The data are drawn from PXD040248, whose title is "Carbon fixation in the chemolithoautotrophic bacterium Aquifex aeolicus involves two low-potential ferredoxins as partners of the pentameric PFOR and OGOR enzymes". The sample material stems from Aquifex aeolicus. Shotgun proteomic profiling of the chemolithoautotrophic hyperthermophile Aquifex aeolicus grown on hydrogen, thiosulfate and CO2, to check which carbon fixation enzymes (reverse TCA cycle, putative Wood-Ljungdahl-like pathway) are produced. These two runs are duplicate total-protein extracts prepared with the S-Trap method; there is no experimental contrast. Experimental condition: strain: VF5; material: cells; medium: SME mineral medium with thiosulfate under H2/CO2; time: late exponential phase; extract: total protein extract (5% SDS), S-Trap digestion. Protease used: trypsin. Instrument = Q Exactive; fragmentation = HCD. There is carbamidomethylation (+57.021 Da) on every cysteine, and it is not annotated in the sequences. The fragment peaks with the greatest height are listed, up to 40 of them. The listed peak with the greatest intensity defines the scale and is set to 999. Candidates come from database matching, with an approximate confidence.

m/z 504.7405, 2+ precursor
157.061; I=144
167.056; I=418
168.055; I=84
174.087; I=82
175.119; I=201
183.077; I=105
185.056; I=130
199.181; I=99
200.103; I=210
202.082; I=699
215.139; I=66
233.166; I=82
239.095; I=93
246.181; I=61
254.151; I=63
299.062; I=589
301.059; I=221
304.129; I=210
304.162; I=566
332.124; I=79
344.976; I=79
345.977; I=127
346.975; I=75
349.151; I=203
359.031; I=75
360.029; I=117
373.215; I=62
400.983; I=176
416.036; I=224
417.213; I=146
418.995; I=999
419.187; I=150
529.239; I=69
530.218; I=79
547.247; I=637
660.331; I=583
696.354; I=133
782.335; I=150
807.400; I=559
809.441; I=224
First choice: SNFLQDER
Reliability: very strong, 99%
Mass error: -0.8 ppm
Share of listed intensity explained: 45%
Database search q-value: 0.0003
Peptide ends: one end was not made by the enzyme
Stretches of unproven order: S1-N2
Peak assignments:
mz,ion
175.119,y1
304.162,y2
419.187,y3
547.247,y4
660.331,y5
807.400,y6
202.082,b2
349.151,b3
529.239,y4-H2O
530.218,y4-NH3
185.056,b2-NH3
332.124,b3-NH3
174.087,a2